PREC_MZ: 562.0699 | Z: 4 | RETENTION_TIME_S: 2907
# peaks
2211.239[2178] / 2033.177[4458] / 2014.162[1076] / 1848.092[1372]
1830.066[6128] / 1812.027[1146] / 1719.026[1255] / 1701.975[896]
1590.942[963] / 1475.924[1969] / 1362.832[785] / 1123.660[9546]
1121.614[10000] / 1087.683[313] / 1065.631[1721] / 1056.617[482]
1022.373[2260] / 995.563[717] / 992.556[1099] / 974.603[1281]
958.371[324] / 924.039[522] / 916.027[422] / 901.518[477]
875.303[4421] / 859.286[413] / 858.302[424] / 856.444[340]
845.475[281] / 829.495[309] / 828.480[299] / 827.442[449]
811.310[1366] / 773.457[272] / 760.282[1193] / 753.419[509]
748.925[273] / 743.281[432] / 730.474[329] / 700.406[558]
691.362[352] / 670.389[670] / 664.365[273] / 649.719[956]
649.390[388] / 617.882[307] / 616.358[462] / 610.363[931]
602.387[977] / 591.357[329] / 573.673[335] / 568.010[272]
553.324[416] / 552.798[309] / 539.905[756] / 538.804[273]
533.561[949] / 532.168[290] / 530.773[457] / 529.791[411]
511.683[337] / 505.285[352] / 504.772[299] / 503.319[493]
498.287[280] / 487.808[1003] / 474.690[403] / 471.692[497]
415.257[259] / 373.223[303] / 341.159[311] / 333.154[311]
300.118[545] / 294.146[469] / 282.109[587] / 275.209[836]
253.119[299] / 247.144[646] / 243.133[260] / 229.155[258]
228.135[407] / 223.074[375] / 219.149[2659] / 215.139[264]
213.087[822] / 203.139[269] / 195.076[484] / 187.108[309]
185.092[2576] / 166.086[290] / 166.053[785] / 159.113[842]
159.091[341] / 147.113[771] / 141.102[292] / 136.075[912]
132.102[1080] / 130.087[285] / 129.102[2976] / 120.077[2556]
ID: DPSVQQDIKFLPFKVVEKK
Chance of being right: 99%
Alternative assignments: nothing close
PTMs: none
Monoisotopic mass: 2244.2518 Da
Mass error: -0.6 ppm
Intensity explained: 35%
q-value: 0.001
Source protein: Endoplasmic reticulum chaperone BiP (HSPA5, P11021)
Location: 105-123
Matched peaks: 1830.066 -> y(15)-17 | 2033.177 -> y(17) | 129.102 -> y(1)-18 | 185.092 -> a(2) | 1475.924 -> y(12) | 1065.631 -> y(18)(2+) | 974.603 -> y(8) | 1719.026 -> y(14) | 487.808 -> y(8)(2+) | 602.387 -> y(5) | 1590.942 -> y(13) | 1701.975 -> y(14)-17 | 275.209 -> y(2) | 213.087 -> b(2) | 1362.832 -> y(11) | 147.113 -> y(1) | 282.109 -> b(3)-18 | 700.406 -> PFKVVE internal | 300.118 -> b(3) | 924.039 -> y(15)(2+) | 503.319 -> y(4) | 195.076 -> b(2)-18 | 1056.617 -> y(18)-18(2+) | 616.358 -> y(15)(3+) | 649.390 -> y(16)(3+) | 573.673 -> y(14)(3+) | 730.474 -> y(6) | 1087.683 -> y(9) | 617.882 -> y(10)(2+) | 373.223 -> PFK internal | 130.087 -> y(1)-17

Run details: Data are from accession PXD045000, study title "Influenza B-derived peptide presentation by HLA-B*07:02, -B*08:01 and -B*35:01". Species sampled: Homo sapiens. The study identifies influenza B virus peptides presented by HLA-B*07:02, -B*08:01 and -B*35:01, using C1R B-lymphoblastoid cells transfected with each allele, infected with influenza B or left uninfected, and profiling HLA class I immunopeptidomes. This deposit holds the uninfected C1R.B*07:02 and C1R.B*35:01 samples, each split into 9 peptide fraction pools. Recorded for this sample: strain: C1R.B*07:02; material: B-lymphoblastoid cells; genotype: transfected with HLA-B*07:02; treatment: uninfected; extract: HLA class I peptides immunopurified with W6/32 antibody; fraction: pool 7. Protease: none. Acquisition was done on Q Exactive.